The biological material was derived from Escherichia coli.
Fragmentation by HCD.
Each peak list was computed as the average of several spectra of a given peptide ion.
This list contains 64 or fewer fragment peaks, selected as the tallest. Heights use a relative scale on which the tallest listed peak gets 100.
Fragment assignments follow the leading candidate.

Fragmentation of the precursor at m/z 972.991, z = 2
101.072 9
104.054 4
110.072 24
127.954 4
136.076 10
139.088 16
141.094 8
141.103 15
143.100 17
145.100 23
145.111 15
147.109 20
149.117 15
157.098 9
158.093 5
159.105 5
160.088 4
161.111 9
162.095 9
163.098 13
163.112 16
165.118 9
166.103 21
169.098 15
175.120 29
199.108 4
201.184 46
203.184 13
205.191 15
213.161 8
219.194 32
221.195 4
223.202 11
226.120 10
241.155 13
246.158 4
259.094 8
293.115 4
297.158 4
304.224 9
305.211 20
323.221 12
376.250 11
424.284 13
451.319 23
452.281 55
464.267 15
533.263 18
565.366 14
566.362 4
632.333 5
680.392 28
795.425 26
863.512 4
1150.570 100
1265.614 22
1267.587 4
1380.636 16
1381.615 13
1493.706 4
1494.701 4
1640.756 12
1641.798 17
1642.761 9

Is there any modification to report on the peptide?
Yes. To be listed: an iTRAQ 8-plex tag on the N-terminus and deamidation on N3.

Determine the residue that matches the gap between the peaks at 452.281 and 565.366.
The match is leucine or isoleucine (L/I): gap 113.085, residue mass 113.084.

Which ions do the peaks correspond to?
* 101.072 = imm(Q)
* 158.093 = y1-17
* 175.120 = y1
* 246.158 = y2
* 297.158 = PQA internal
* 305.211 = tag ion
* 424.284 = a1
* 452.281 = b1
* 464.267 = y4
* 565.366 = b2
* 566.362 = b2 iso1
* 680.392 = b3
* 795.425 = b4
* 1150.570 = y10
* 1265.614 = y11
* 1380.636 = y12
* 1493.706 = y13
* 1494.701 = y13 iso1

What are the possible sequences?
(itraq8)-FLN(deam)DPQAFNEAFAR (confidence 99%)

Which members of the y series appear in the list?
y1, y2, y4, y10, y11, y12 and y13.

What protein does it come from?
Catalase-peroxidase (katG, P13029), residues 393 to 406.

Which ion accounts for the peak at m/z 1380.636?
m/z 1380.636 is assigned as y12, that is, the last 12 residues (NDPQAFNEAFAR), charge 1+.